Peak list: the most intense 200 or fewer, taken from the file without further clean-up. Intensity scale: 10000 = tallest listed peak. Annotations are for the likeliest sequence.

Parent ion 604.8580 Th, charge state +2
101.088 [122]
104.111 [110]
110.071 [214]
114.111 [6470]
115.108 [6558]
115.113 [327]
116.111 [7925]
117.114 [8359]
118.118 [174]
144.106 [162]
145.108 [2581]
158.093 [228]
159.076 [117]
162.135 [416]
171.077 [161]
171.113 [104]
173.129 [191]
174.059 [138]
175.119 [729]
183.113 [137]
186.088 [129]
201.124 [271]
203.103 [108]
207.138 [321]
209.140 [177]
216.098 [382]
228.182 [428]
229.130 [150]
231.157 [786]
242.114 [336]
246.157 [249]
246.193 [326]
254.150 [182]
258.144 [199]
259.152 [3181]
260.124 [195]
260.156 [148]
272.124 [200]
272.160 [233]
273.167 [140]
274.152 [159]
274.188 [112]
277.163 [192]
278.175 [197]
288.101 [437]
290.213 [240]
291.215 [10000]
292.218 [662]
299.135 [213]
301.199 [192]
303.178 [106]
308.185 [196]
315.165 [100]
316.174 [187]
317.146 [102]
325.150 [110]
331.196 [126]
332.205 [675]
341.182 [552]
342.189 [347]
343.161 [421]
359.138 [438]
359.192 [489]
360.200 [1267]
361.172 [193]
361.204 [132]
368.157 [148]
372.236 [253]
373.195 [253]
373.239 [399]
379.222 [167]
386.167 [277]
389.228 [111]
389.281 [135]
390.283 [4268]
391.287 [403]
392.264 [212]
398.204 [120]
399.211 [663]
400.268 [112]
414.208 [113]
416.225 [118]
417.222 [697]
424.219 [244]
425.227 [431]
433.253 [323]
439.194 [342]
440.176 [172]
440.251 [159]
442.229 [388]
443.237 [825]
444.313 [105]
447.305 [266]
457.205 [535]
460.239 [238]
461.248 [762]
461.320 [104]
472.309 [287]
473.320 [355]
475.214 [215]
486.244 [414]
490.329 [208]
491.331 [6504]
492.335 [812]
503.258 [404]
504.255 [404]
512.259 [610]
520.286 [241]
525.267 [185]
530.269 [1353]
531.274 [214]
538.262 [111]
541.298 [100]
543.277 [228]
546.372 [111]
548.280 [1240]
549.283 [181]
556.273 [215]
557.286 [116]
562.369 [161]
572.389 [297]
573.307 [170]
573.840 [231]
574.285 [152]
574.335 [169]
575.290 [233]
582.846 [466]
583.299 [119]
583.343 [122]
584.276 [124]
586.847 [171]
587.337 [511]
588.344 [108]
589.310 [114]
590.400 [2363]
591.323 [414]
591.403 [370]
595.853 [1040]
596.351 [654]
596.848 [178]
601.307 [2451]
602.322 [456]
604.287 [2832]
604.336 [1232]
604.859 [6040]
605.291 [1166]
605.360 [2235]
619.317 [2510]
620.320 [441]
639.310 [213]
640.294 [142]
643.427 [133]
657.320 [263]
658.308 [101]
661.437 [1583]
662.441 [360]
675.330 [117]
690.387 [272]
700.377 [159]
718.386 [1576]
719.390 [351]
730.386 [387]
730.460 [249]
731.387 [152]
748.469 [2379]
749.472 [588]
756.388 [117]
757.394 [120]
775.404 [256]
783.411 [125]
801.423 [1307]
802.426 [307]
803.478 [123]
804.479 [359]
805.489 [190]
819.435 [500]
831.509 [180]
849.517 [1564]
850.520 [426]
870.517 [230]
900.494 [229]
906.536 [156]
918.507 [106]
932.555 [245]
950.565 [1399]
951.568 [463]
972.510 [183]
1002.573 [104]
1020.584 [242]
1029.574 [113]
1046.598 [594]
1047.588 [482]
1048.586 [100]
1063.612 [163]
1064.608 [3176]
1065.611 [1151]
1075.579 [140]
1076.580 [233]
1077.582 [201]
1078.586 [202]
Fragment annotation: 291.215 [y1 +K[iTRAQ4plex]], 390.283 [y2 +V], 491.331 [y3 +T], 590.400 [y4 +V], 661.437 [y5 +A], 748.469 [y6 +S], 849.517 [y7 +T], 950.565 [y8 +T], 259.152 [b1 +[iTRAQ4plex]-N], 360.200 [b2 +T], 461.248 [b3 +T], 548.280 [b4 +S], 619.317 [b5 +A], 718.386 [b6 +V], 819.435 [b7 +T], 918.507 [b8 +V], 274.188 [y1-17], 473.320 [y3-18], 572.389 [y4-18], 643.427 [y5-18], 730.460 [y6-18], 831.509 [y7-18], 932.555 [y8-18], 443.237 [b3-18], 530.269 [b4-18], 601.307 [b5-18], 700.377 [b6-18], 801.423 [b7-18], 900.494 [b8-18], 231.157 [a1], 332.205 [a2], 433.253 [a3], 520.286 [a4], 591.323 [a5], 690.387 [a6], 595.853 [precursor-18(2+)], 604.859 [precursor(2+)], 159.076 [internal SA], 171.113 [internal AV], 173.129 [internal VT-28], 183.113 [internal VT-18], 201.124 [internal VT], 203.103 [internal TT], 242.114 [internal TSA-18], 254.150 [internal AVT-18], 258.144 [internal SAV], 260.124 [internal TSA], 272.160 [internal AVT], 359.192 [internal TSAV], 361.172 [internal TTSA], 145.108 [intact tag], 114.111 [reporter], 115.108 [reporter], 115.113 [reporter], 116.111 [reporter], 117.114 [reporter], 118.118 [reporter M+1], 260.156 [b1 M+1], 292.218 [y1 M+1], 361.204 [b2 M+1], 391.287 [y2 M+1], 492.335 [y3 M+1], 531.274 [b4-18 M+1], 549.283 [b4 M+1], 591.403 [y4 M+1], 596.351 [precursor-18(2+) M+1], 596.848 [precursor-18(2+) M+2], 605.360 [precursor(2+) M+1], 620.320 [b5 M+1], 662.441 [y5 M+1], 719.390 [b6 M+1], 749.472 [y6 M+1], 802.426 [b7-18 M+1], 850.520 [y7 M+1], 951.568 [y8 M+1]
Peptide: [iTRAQ4plex]-NTTSAVTVK[iTRAQ4plex] (confident, 99%)
Molecular formula: C46[13C]6H93N13[15N]2O17; Calculated monoisotopic mass: 1207.7016 Da; Matched intensity: 73%; Bond coverage: 8 of 8; Measured neutral mass: 1207.701 Da; Residues whose order the peaks leave open: none

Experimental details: Source species: Mus musculus. Sample conditions: material: sperm; itraq mix: Cmtm4 knockout and wild type. The enzyme used for digestion was trypsin. Acquired on Q Exactive.